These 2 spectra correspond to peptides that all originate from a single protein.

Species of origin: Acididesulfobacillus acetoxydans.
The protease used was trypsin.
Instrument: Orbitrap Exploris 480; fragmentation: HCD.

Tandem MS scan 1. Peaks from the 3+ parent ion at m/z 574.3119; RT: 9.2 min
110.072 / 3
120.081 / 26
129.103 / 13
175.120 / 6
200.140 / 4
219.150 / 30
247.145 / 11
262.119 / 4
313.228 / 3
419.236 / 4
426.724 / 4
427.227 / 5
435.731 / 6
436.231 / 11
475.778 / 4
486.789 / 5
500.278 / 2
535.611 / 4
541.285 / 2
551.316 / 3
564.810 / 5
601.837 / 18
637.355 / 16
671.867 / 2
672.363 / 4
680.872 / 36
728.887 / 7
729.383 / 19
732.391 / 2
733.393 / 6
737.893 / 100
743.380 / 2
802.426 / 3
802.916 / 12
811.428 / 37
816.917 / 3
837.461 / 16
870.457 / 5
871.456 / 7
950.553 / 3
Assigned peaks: y1 +R at 175.120 | y9 2+ at 486.789 | y10 2+ +E at 551.316 | y11 2+ +T at 601.837 | y12 2+ +A at 637.355 | y13 2+ +S at 680.872 | y14 2+ +N at 737.893 | y15 2+ +F at 811.428 | y15 3+ at 541.285 | b2 +VF at 247.145 | y13-H2O 2+ at 671.867 | y13-NH3 2+ at 672.363 | y14-H2O 2+ at 728.887 | y14-NH3 2+ at 729.383 | y15-H2O 2+ at 802.426 | y15-NH3 2+ at 802.916 | a2 at 219.150 | int(FN) at 262.119 | imm(F) at 120.081
Candidate: VFNSATEAVKQGGTRR (prob. 99%)

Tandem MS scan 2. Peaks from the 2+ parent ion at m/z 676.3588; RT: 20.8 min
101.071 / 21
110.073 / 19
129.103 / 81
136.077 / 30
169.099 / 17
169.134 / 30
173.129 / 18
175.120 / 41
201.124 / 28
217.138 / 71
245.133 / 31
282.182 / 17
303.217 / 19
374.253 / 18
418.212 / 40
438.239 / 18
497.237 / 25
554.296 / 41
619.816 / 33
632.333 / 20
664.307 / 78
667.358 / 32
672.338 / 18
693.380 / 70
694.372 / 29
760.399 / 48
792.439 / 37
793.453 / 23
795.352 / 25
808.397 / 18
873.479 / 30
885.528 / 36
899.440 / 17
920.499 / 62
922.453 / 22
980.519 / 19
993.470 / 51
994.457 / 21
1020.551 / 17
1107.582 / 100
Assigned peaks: y2 +RK at 303.217 | y3 +A at 374.253 | y5 +EE at 632.333 | y6 +Q at 760.399 | y7 +I at 873.479 | y8 +F at 1020.551 | y9 +S at 1107.582 | y9 2+ at 554.296 | y10 2+ +M at 619.816 | b2 +IM at 245.133 | y1-H2O at 129.103 | a2 at 217.138 | p-H2O 2+ at 667.358 | imm(Q) at 101.071
Candidate: IMSFIQEEARK (prob. 99%)

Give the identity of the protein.
Ribonucleoside-diphosphate reductase (DEACI_0682, A0A8S0VVS0).

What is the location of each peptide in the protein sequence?
VFNSATEAVKQGGTRR (160-175), IMSFIQEEARK (751-761).

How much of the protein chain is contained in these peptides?
27 of its 1198 residues (2%).